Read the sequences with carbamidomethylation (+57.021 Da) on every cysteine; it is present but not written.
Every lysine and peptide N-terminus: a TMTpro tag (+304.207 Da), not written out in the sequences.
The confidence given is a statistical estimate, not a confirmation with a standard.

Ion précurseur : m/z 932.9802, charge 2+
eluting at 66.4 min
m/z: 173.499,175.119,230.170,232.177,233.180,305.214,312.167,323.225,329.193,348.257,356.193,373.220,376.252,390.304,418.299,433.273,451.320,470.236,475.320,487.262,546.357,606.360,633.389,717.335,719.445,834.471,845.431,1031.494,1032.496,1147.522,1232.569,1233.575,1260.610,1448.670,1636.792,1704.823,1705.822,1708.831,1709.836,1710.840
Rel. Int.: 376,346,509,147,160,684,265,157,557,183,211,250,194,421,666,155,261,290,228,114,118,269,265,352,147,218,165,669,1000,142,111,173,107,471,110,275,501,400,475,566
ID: IGMIDGECVVNPTR (firm)
Chemical formula: C72[13C]7H134N20[15N]2O25S2
Cleavages seen: 9 of 13
Protein's organism: Rattus norvegicus
Precursor neutral mass: 1863.946 Da
Residues whose order the peaks leave open: G6-E7, C8-V10, P12-T13
Interpreted peaks: tag ion (305.214), y9 (1031.494), b1 (418.299), a1 (390.304), y1 (175.119), y4-NH3 (470.236), b3 (606.360), y3 (373.220), b2 (475.320), b5 (834.471), y3-NH3 (356.193), y7 (845.431), b4 (719.445), y4 (487.262)

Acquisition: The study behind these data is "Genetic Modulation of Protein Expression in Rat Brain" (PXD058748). Derived from Rattus norvegicus. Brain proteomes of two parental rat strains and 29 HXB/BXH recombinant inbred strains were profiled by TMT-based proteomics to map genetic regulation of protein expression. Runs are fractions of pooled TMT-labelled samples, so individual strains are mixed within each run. Recorded for this sample: material: whole brain. Proteins were subjected to digestion with trypsin. Measured on Orbitrap Fusion (HCD).